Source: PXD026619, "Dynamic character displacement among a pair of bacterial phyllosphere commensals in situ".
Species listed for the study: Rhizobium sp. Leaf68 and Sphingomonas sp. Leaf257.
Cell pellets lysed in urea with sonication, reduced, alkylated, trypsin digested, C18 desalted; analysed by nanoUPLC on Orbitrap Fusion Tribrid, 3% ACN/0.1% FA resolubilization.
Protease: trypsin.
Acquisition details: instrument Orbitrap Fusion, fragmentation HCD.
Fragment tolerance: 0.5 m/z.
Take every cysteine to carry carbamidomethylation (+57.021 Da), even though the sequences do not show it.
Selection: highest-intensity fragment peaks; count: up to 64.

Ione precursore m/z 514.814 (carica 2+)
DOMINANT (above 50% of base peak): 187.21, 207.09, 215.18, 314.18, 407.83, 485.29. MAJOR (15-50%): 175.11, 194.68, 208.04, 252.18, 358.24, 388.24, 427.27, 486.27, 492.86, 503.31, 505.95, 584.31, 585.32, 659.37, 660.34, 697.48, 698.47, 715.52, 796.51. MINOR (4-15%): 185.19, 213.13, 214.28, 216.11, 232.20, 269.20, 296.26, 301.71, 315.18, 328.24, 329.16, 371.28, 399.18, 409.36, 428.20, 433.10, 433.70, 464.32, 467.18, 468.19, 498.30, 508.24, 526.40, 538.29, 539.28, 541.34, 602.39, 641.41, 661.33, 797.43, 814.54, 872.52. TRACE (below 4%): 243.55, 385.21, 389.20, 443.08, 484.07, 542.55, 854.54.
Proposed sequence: TLVLVDGRR, very high
Modified residues: none
Chemical formula: C44H81N15O13
Monoisotopic mass: 1027.6138 Da
Matched intensity: 57%
Cleavages seen: 7 of 8
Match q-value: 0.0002
Fragment annotation: 175.11 [y(1)], 187.21 [a(2)], 215.18 [b(2)], 252.18 [y(4)^2+], 296.26 [b(3)-H2O], 301.71 [y(5)^2+], 314.18 [b(3)], 358.24 [y(6)^2+], 371.28 [y(3)-NH3], 388.24 [y(3)], 389.20 [y(3) M+1], 407.83 [y(7)^2+], 409.36 [b(4)-H2O], 427.27 [b(4)], 428.20 [b(4) M+1], 464.32 [y(8)^2+], 503.31 [y(4)], 505.95 [precursor-H2O^2+], 526.40 [b(5)], 584.31 [y(5)-H2O], 602.39 [y(5)], 641.41 [b(6)], 697.48 [y(6)-H2O], 715.52 [y(6)], 796.51 [y(7)-H2O], 814.54 [y(7)], 854.54 [b(8)]